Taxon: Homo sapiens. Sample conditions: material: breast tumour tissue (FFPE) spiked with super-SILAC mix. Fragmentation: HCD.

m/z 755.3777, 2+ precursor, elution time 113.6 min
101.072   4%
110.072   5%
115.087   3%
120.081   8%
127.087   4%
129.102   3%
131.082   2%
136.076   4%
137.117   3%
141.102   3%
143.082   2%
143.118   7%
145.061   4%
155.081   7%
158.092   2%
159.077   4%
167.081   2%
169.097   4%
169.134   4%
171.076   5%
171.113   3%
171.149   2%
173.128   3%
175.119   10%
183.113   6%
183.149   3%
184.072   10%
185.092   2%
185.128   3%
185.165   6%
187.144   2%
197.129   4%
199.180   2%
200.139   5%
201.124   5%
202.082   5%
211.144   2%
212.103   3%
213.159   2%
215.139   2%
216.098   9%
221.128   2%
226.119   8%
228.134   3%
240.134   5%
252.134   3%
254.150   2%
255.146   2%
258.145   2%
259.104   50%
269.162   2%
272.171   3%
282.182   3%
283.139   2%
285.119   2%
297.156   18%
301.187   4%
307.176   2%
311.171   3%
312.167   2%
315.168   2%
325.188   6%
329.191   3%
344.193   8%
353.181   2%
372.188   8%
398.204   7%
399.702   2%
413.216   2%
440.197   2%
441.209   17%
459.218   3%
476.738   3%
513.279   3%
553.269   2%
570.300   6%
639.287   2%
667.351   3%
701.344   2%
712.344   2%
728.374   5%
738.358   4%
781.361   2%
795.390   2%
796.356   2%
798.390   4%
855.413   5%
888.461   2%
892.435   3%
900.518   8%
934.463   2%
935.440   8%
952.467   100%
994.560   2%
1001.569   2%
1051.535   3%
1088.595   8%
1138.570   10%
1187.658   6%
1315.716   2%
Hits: {"(+43.01)-TGGISVPGPMGPSGPR": 0.99}
Mods: carbamylation on the N-terminus | Bond coverage: 14 of 15 | Protein: Collagen alpha-1(I) chain (COL1A1, P02452) | Observed mass: 1508.741 Da | Residues whose order the peaks leave open: P12-S13
Fragment assignments:
mz,ion
127.09,internal-PG-CO
143.12,internal-GI-CO
145.06,b(1)
155.08,internal-PG
158.09,y(1)-NH3
167.08,internal-PS-H2O
169.13,internal-VP-CO
171.11,internal-GI
173.13,internal-IS-CO
175.12,y(1)
183.11,internal-IS-H2O
184.07,b(2)-H2O
185.09,internal-PS
197.13,internal-VP
201.12,internal-IS
202.08,b(2)
228.13,internal-GGI
240.13,internal-GIS-H2O
252.13,internal-PGP
254.15,internal-VPG
255.15,y(2)-NH3
258.15,internal-GIS
259.10,b(3)
272.17,y(2)
312.17,y(3)-NH3
315.17,internal-GGIS
329.19,y(3)
344.19,a(4)
372.19,b(4)
399.70,y(8)++
440.20,internal-PGPMG
441.21,b(5)-H2O
459.22,b(5)
476.74,y(10)++
513.28,y(5)
553.27,y(6)-NH3
570.30,y(6)
701.34,y(7)
781.36,y(8)-NH3
798.39,y(8)
855.41,y(9)
934.46,y(10)-H2O
935.44,y(10)-NH3
952.47,y(10)
1051.54,y(11)
1138.57,y(12)